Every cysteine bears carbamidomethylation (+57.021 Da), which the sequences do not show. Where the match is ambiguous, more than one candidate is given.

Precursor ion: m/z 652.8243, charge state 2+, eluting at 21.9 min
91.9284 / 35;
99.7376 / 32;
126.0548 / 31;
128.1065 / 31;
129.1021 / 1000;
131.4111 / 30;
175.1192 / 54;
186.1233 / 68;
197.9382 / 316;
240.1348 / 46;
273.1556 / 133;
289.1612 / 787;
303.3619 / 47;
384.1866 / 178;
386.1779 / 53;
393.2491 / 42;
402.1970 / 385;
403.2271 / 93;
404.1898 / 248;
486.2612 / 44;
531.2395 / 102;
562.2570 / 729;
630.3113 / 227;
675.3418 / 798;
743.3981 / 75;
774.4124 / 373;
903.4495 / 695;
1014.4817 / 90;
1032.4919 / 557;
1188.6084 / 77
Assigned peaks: y1 175.1192, y3 289.1612, y4 404.1898, y6 562.2570, y7 675.3418, y8 774.4124, y9 903.4495, y10 1032.4919, b3 273.1556, b4 402.1970, b5 531.2395, b6 630.3113, b7 743.3981, y4-H2O 386.1779, y10-H2O 1014.4817, b4-H2O 384.1866, int(GK) 186.1233
Top candidate: SGKEEVIGTN[Deamidated]GGR
Match confidence: very strong, 99%
Mods: deamidation on N10; Formula: C52H89N17O22; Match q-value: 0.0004; Residues the ladder does not order: S1-K3, G8-T9

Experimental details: Sampled organism(s): Schistosoma mansoni. Sample details: material: esophageal fragment of adult worm; time: adult, 45 days after mouse infection. Enzyme used for proteolysis: trypsin. Recorded on Q Exactive HF.